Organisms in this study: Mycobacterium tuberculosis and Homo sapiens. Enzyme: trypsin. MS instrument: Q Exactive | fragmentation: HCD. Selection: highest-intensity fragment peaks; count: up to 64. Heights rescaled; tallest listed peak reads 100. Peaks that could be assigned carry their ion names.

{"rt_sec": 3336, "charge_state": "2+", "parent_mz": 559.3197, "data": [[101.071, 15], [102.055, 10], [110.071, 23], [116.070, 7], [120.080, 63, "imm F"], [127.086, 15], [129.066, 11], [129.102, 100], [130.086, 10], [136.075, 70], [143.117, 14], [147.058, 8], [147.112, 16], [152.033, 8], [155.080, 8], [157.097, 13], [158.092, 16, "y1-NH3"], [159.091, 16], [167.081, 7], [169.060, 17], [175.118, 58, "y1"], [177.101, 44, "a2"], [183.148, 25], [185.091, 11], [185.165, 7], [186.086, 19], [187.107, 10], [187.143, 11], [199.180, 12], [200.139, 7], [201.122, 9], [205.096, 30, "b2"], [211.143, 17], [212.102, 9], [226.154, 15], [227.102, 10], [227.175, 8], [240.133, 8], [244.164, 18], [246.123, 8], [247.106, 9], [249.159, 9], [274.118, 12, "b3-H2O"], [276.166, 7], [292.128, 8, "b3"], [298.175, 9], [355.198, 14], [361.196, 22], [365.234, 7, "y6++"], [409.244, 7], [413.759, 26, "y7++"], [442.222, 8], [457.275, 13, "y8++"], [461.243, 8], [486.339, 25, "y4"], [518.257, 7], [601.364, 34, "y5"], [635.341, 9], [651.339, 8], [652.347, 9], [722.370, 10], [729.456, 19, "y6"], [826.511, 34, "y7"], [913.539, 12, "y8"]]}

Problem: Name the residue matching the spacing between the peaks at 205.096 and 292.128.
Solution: Observed difference: 87.032. Matching residue: serine (S). Residue mass: 87.032.

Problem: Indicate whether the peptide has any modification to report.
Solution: No modifications to list.

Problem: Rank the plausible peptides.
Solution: GFSPKDVLVR (prob. 0.99)

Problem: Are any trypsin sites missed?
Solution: The enzyme failed to cut after K5, giving a count of 1.

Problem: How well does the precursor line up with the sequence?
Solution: Referenced to the computed m/z of 559.3218, the error is -3.8 ppm.